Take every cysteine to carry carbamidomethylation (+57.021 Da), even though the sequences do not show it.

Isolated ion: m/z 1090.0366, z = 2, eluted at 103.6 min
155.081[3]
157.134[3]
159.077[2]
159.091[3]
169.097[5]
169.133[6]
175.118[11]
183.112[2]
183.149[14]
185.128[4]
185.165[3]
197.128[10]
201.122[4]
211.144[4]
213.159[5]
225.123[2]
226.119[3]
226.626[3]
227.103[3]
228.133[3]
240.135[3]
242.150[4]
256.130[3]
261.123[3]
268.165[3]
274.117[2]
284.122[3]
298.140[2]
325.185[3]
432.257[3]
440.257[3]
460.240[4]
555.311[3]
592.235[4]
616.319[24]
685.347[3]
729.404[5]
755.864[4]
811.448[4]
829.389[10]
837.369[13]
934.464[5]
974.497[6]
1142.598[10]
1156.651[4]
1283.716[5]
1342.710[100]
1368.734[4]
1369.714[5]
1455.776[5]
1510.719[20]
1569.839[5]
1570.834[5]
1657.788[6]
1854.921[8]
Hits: {"SSGSSGFNIPASLASSIPSWAR": "90%"}
Formula: C95H147N27O32 | Calculated monoisotopic mass: 2178.0705 Da | Backbone bonds with an ion: 7 of 21 | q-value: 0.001 | Protein's organism: Phaeocystis antarctica | Residues whose order the peaks leave open: S1-F7, P10-L13, A14-S16, P18-A21
Explained peaks:
157.134: internal-LA-CO
159.077: internal-AS
159.091: imm(W)
169.097: internal-PA
175.118: y1
183.112: internal-SL-H2O
183.149: internal-IP-CO
185.128: internal-LA
201.122: internal-SL
211.144: internal-IP
228.133: internal-NI
256.130: internal-PAS
274.117: internal-SW
325.185: internal-NIP
592.235: b7-H2O
616.319: y5
729.404: y6
837.369: b9
974.497: y9
1342.710: y13
1455.776: y14
1569.839: y15
1570.834: y15 13C

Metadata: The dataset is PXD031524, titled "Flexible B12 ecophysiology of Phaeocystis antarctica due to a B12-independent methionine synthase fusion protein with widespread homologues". The sample comes from Phaeocystis antarctica. The protease used was trypsin. Mass spectrometer used: Q Exactive.